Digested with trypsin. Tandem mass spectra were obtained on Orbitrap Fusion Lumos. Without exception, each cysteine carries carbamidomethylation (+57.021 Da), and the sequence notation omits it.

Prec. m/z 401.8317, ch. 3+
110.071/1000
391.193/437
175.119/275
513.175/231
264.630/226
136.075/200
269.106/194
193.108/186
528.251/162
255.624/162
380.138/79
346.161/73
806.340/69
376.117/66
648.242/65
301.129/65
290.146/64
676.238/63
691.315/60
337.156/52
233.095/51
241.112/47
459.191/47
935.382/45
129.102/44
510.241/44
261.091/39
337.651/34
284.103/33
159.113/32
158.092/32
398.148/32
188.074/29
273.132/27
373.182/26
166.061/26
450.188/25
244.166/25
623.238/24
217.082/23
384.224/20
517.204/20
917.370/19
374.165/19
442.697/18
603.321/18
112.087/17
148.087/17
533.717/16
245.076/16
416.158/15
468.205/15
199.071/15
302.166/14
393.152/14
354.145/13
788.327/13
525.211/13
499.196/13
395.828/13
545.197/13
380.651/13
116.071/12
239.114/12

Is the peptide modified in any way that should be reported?
No, none to report.

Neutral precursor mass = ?
1202.473 Da, the result of (m/z minus 1.00728) times 3.

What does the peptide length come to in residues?
Peptide length = 9 residues.

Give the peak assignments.
110.071  imm. H
112.087  imm. R-NH3
136.075  imm. Y
158.092  y1-NH3
175.119  y1
199.071  int(TD-H2O)
217.082  int(TD)
233.095  int(ME-CO)
239.114  int(HT)
241.112  a2
245.076  int(ED)
255.624  y4-H2O++
261.091  int(ME)
264.630  y4++
269.106  b2
273.132  int(YH-CO)
290.146  y2
301.129  int(YH)
337.156  y5-H2O++
337.651  y5-NH3++
346.161  y5++
373.182  y3-H2O
374.165  y3-NH3
376.117  int(MED)
380.138  b3-H2O
391.193  y3
395.828  parent-H2O+++
398.148  b3
416.158  int(DYH)
459.191  y7-H2O++
510.241  y4-H2O
513.175  b4
517.204  int(DYHT)
528.251  y4
533.717  y8++
545.197  int(EDYH)
648.242  a5
676.238  b5
691.315  y5
788.327  y6-H2O
806.340  y6
917.370  y7-H2O
935.382  y7

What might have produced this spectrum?
HMEDYHTDR
ID confidence: 99%

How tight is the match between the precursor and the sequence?
Taking 401.8331 as the calculated m/z, the error equals -3.5 ppm.

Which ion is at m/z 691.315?
The identity of the m/z 691.315 peak is y5: the last 5 residues (YHTDR), charge 1+.

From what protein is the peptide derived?
Rho guanine nucleotide exchange factor 7 (ARHGEF7, Q14155), residues 423 to 431.

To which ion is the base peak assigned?
m/z 110.071 = imm. H; the immonium ion of histidine.